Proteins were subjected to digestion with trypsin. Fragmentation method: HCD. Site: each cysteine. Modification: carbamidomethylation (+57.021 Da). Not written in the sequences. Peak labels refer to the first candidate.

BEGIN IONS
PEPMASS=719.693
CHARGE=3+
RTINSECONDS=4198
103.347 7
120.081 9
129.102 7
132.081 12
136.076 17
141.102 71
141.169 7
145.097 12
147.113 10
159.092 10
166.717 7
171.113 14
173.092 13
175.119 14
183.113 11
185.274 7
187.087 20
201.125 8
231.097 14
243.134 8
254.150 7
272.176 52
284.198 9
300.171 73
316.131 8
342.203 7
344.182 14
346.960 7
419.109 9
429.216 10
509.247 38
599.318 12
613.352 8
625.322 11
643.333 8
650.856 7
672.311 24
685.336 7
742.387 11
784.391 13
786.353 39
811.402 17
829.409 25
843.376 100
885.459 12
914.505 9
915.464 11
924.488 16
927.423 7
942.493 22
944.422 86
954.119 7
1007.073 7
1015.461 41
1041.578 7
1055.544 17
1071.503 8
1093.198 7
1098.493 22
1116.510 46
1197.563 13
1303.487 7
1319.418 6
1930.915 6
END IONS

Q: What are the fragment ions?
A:
175.119,y1
509.247,y4
672.311,y5
786.353,y6
843.376,y7
944.422,y8
1015.461,y9
1116.510,y10
300.171,b2
429.216,b3
599.318,b5
829.409,b7
942.493,b8
1098.493,y10-18
1197.563,y11-18
811.402,b7-18
924.488,b8-18
272.176,a2
914.505,a8
145.097,int(TA-28)
171.113,int(GL)
173.092,int(TA)
183.113,int(VT-18)
201.125,int(VT)
231.097,int(TE)
243.134,int(EL)
316.131,int(WE)
342.203,int(ELV)
344.182,int(LTE)
136.076,Y immonium
159.092,W immonium

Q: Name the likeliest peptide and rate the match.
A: LWEGLTELVTATGNYGNYR [99%]

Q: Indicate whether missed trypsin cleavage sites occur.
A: Count: 0.

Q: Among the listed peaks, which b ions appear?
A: b2, b3, b5, b7 and b8.